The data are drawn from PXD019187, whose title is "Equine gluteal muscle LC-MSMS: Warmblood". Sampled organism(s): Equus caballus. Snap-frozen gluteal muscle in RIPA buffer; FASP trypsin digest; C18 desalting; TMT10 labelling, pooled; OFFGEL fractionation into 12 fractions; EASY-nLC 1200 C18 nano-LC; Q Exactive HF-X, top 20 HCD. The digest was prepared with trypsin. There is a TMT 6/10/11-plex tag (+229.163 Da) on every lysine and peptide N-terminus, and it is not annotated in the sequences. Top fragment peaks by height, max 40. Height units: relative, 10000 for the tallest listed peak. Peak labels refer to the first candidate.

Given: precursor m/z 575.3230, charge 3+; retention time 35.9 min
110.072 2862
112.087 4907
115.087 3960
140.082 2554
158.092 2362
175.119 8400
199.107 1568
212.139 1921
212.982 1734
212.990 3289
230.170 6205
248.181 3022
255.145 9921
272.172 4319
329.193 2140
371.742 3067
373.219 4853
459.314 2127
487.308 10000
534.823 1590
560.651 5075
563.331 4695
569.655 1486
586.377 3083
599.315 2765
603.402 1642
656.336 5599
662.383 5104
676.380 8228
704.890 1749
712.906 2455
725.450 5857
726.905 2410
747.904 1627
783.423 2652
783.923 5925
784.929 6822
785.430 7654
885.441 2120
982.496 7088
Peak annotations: y1 +R (175.119) | y2 +P (272.172) | y3 +T (373.219) | y5 +PE (599.315) | y6 +G (656.336) | y8 +TQ (885.441) | y9 +P (982.496) | b3 +GSL (487.308) | b4 +V (586.377) | b5++ +R (371.742) | b8++ +PTQ (534.823) | b9++ +G (563.331) | b11++ +PE (676.380) | b12++ +T (726.905) | y1-NH3 (158.092) | y2-NH3 (255.145) | b5-NH3 (725.450) | a3 (459.314) | parent-NH3+++ (569.655) | internal PT (199.107) | R-NH3 immonium (112.087) | intact tag (230.170)
Proposed peptides:
1) GSLVRPTQGPETPR 0.99
Error: -6.3 ppm; Matched intensity: 62%; Backbone bonds with an ion: 9 of 13; Organism: Equus caballus; Neutral mass: 1722.947 Da